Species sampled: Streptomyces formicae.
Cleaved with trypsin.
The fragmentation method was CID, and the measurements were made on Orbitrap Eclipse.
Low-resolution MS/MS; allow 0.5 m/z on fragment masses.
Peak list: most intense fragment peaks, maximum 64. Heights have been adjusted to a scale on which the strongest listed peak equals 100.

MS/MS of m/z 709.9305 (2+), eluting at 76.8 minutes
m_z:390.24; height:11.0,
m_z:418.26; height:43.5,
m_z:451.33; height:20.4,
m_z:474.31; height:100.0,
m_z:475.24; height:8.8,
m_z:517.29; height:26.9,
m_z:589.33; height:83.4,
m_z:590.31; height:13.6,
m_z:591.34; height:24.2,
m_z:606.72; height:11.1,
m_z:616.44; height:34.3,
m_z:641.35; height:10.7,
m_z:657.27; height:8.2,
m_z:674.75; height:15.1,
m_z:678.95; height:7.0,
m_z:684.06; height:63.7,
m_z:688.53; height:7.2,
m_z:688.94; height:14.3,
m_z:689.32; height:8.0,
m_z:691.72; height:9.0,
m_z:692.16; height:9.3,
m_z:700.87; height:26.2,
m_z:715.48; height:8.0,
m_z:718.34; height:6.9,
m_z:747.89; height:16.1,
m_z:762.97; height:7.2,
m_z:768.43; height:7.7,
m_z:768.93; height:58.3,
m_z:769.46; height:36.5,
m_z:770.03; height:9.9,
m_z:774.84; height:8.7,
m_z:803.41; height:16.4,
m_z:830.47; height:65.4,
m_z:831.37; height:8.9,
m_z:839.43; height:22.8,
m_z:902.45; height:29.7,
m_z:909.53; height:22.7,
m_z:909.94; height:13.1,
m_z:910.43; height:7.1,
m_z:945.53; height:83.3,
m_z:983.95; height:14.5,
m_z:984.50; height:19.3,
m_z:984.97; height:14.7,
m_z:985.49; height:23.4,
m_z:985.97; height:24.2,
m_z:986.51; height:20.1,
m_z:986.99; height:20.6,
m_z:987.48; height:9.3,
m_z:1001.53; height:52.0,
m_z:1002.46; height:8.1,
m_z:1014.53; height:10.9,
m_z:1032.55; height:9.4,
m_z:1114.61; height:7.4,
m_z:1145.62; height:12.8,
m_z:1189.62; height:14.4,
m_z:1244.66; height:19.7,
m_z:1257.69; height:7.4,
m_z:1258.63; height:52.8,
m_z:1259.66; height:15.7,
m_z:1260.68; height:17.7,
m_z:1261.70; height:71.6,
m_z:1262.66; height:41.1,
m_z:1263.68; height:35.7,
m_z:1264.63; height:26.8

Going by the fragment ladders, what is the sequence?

Precursor: m/z 709.9305; charge: 2+; neutral mass: 1417.846 Da.

y-ion ladder, read starting at the C-terminus, from H2O plus a proton (19.018):
y? 474.31: +455.29 = a gap, not read here
y? 589.33: +115.02 = D
y? 803.41: +214.08 = maybe D + V, or L/I + T; order not shown
y? 902.45: +99.04 = V
y? 1001.53: +99.08 = V
From the last y ion to the whole peptide (MH+): 417.32 = L/I with the terminal +304.21

From the N-terminus, the b series, with one proton (1.007) as its origin:
b1 418.26: +417.25 = L/I with the terminal +304.21
b2 517.29: +99.03 = V
b3 616.44: +99.15 = V
b4 715.48: +99.04 = V
b5 830.47: +114.99 = D
b6 945.53: +115.06 = D
b7 1032.55: +87.02 = S
b8 1145.62: +113.07 = L/I
b9 1244.66: +99.04 = V
The whole peptide (MH+ - H2O) lies 156.18 above the last b ion, matching R

The matching peptide is [TMTpro]-LVVVDDSIVR; 1417.847 Da is its calculated mass. The mass differences alone cannot distinguish L from I.

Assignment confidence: near certain
Peak labels:
ion	m/z
y4	474.31
y5	589.33
b6	945.53
b5	830.47
y9	1001.53
b1	418.26
b3	616.44
y8	902.45
b2	517.29
prec-H2O++	700.87
b9	1244.66
y9-NH3	984.50
y7	803.41
y5 isotope	590.31
b8	1145.62
a1	390.24
b7-H2O	1014.53
b7	1032.55
b5 isotope	831.37
y4 isotope	475.24
y9 isotope	1002.46
b4	715.48